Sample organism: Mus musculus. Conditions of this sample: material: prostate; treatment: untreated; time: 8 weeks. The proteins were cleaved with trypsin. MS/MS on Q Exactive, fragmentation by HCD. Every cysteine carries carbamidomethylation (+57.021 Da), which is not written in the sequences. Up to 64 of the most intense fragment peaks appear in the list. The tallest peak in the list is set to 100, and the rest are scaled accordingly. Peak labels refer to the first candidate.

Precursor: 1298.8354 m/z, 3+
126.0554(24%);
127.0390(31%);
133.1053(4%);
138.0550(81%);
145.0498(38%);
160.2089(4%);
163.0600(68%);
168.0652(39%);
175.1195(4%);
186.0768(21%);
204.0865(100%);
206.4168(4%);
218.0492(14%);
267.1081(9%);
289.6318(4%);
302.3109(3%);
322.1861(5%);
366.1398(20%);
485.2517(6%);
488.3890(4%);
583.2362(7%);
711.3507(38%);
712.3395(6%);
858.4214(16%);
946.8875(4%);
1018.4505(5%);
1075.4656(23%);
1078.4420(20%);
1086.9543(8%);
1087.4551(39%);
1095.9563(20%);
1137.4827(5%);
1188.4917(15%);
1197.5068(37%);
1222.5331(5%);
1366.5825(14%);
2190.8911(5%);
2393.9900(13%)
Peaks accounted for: y1 (175.1195); y2 (322.1861); y3 (485.2517); y5 (711.3507); y6 (858.4214); y7 (1018.4505); y8 (1075.4656); y9 (1222.5331); y11 (1366.5825); b2 (267.1081); b5 (583.2362); oxonium HexNAc fragment (138.0550); oxonium HexNAc-2H2O (168.0652); oxonium HexNAc-H2O (186.0768); oxonium HexNAc (204.0865); oxonium HexHexNAc (366.1398); Y0++ (1095.9563); Y1++ (1197.5068); Y0 (2190.8911); Y1 (2393.9900)
Rank 1: EHCGVQN[+1702.5813]GSFGCFPEYFR with an M+1 precursor, probability 90%
Modified residues: an N-glycan of composition HexNAc2Hex8 on N7
Chemical formula: C160H237N29O79S2
Bond coverage: 11 of 17
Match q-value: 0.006
From protein: Mucin-2 (Fcgbpl1, E9PVG8)
Residues: 429-446
Organism: Mus musculus
Residues whose order the peaks leave open: E1-H2, C3-V5, Q6-N7, G8-S9, P14-E15